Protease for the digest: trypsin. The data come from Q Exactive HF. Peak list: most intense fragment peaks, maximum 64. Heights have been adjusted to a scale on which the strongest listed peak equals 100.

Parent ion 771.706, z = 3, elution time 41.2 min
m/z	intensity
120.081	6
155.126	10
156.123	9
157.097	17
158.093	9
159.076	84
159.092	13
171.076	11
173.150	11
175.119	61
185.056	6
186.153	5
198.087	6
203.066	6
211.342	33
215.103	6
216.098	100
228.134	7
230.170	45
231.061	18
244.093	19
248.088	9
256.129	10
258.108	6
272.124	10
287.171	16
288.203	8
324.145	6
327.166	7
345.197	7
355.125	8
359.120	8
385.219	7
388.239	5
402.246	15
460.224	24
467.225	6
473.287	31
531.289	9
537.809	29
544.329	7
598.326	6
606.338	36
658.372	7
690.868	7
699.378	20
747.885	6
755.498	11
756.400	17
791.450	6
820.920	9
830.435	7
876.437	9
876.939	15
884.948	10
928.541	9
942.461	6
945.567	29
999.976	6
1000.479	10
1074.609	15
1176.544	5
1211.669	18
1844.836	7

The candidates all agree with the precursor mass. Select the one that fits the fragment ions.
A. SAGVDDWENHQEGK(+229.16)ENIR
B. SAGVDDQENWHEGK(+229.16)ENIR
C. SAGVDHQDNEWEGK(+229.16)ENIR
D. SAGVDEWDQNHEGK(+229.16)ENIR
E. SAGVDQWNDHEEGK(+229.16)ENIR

B = SAGVDDQENWHEGK(+229.16)ENIR. Matching b and y ions: 13 for A, 18 for B, 12 for C, 14 for D and 12 for E.

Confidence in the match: 99%
Peak identities: b3 216.098, b2 159.076, y1 175.119, whole tag 230.170, y8^2 606.338, y6^2 473.287, y6 945.567, y7^2 537.809, y9^2 699.378, internal-DQ 244.093, internal-DD 231.061, y8 1211.669, internal-GV 157.097, y10^2 756.400, y12-NH3^2 isotope 876.939, y7 1074.609, y3 402.246, imm W 159.092, y14^2 isotope 1000.479, internal-GVD 272.124, y12^2 884.948, y11^2 820.920, y1-NH3 158.093, y6-NH3 928.541, y4 531.289, y12-NH3^2 876.437, y2 288.203, internal-DDQ 359.120, internal-GK(+229.16)EN 658.372, y3-NH3 385.219, y9-NH3^2 690.868, internal-NI 228.134, internal-EGK(+229.16) 544.329, y13^2 942.461, internal-DD-CO 203.066, internal-WH 324.145, y10-NH3^2 747.885, y14^2 999.976, internal-QE 258.108, b3-H2O 198.087, internal-VD 215.103